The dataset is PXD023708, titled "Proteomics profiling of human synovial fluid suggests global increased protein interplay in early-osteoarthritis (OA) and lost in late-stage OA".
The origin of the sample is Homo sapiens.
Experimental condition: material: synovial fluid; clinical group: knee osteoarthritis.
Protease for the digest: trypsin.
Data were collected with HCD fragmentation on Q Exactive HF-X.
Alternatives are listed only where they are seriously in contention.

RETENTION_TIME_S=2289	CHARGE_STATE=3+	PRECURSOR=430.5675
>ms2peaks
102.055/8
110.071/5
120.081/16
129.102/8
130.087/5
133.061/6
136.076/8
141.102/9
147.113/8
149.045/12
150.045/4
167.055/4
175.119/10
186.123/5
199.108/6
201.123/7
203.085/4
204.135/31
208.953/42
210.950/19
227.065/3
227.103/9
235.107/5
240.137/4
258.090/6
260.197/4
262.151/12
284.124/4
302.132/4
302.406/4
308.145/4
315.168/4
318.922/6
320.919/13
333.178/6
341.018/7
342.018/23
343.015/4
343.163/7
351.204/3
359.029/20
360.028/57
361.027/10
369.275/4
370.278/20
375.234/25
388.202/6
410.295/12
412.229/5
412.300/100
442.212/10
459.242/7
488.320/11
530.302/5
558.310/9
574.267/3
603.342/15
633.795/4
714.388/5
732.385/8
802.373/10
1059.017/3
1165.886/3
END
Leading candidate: K(cam)AMAVEDIISR
Confidence in the match: medium, 80%
Lower-ranked matches: (cam)-KAMAVEDIISR - very low, 5%
Protein match: Complement component C8 alpha chain (C8A, P07357)
Species: Homo sapiens
Labelled peaks for the first candidate:
- 175.119: y1 +R
- 262.151: y2 +S
- 375.234: y3 +I
- 488.320: y4 +I
- 603.342: y5 +D
- 732.385: y6 +E
- 388.202: b3 +K(cam)AM
- 459.242: b4 +A
- 558.310: b5 +V
- 802.373: b7 +ED
- 714.388: y6-H2O
- 240.137: b2-NH3
- 120.081: b2-H2O++
- 442.212: b4-NH3
- 102.055: imm(E)